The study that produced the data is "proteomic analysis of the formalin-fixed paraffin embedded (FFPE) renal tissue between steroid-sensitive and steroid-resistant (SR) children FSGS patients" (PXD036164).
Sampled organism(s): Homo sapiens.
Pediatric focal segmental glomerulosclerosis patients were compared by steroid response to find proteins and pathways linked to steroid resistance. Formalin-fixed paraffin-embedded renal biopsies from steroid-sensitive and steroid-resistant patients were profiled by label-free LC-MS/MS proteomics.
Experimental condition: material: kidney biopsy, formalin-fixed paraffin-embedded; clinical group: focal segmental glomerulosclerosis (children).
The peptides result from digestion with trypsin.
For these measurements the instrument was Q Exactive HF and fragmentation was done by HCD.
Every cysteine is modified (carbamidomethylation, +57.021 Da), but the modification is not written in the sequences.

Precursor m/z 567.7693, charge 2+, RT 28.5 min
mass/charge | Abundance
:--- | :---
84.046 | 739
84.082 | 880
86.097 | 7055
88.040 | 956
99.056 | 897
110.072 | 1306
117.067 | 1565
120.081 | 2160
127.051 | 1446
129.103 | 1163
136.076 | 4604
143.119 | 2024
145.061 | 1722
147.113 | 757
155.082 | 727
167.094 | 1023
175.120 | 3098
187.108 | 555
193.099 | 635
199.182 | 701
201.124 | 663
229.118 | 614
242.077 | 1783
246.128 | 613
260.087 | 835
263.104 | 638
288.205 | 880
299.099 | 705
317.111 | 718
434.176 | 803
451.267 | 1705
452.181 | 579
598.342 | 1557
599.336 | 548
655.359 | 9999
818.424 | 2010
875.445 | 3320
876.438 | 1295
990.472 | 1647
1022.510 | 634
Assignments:
mz,ion
86.097,immonium L/I
117.067,a2
120.081,immonium F
127.051,b2-H2O
136.076,immonium Y
145.061,b2
175.120,y1
242.077,b3-H2O
260.087,b3
288.205,y2
299.099,b4-H2O
317.111,b4
451.267,y3
598.342,y4
655.359,y5
818.424,y6
875.445,y7
990.472,y8
Match: GSN(+0.98)GYGFYLR [secure, 99%]
Modifications: deamidation on N3 | Calculated monoisotopic mass: 1133.5142 Da | Mass error: +8.7 ppm | Intensity explained: 71% | Cleavages seen: 8 of 9 | Neutral mass: 1133.524 Da | Residues the ladder does not order: G1-S2